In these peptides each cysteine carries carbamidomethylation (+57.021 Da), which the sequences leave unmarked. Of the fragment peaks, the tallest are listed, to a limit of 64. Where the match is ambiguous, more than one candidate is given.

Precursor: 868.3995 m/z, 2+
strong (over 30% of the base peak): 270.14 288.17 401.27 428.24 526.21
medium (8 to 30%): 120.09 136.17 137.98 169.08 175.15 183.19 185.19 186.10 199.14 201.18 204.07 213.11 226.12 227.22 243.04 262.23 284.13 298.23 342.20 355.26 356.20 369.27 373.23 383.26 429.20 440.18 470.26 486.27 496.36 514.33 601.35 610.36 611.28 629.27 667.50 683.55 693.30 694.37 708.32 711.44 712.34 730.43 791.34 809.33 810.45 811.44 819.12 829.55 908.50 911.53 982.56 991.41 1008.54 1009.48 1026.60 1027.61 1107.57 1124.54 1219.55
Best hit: SSLLLDTVTS[+79.9663]IPS[+79.9663]SR
Confidence: 0.45
Other contenders: SSLLLDTVTS[+79.9663]IPSS[+79.9663]R - 0.35; SSLLLDTVT[+79.9663]SIPS[+79.9663]SR - 0.10; SSLLLDTVT[+79.9663]SIPSS[+79.9663]R - 0.10
Protein's organism: Homo sapiens | Measured neutral mass: 1734.784 Da
Fragment ions for the first candidate:
mz,ion
262.23,y2
429.20,y3
526.21,y4
1107.57,y9
288.17,b3
401.27,b4
514.33,b5
629.27,b6
730.43,b7
829.55,b8
428.24,y4-H3PO4
708.32,y6-H3PO4
809.33,y7-H3PO4
908.50,y8-H3PO4
1009.48,y9-H3PO4
1124.54,y10-H3PO4
270.14,b3-H2O
383.26,b4-H2O
496.36,b5-H2O
611.28,b6-H2O
811.44,b8-H2O
373.23,a4
486.27,a5
601.35,a6
175.15,y1 or b2

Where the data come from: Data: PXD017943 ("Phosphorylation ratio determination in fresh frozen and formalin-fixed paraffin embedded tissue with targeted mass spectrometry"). Species sampled: Homo sapiens. MS/MS acquired on Orbitrap Fusion Lumos. Low-resolution MS/MS; allow 0.5 m/z on fragment masses.